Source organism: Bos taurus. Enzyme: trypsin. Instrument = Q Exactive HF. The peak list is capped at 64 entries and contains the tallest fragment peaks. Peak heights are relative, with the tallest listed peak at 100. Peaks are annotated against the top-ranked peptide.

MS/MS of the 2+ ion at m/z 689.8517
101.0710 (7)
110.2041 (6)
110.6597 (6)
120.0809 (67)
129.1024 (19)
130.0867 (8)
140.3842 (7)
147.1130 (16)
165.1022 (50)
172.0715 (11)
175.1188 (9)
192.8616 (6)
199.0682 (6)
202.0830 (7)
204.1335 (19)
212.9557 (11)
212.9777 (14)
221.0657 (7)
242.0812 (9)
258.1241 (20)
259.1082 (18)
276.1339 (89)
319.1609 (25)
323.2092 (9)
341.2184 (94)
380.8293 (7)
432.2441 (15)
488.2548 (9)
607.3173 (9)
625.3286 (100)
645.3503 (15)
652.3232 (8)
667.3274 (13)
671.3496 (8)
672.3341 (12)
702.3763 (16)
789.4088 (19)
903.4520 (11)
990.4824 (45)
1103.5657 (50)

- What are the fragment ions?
  y1 (147.1130); y6 (645.3503); y7 (702.3763); y8 (789.4088); y9 (903.4520); y10 (990.4824); y11 (1103.5657); b2 (276.1339); y1-H2O (129.1024); y1-NH3 (130.0867); y12-H2O++ (607.3173); b2-H2O (258.1241); b2-NH3 (259.1082); internal-SN (202.0830); imm(Q) (101.0710); imm(F) (120.0809)

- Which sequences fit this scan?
  FQLSNSGPNSSLK (prob. 99%)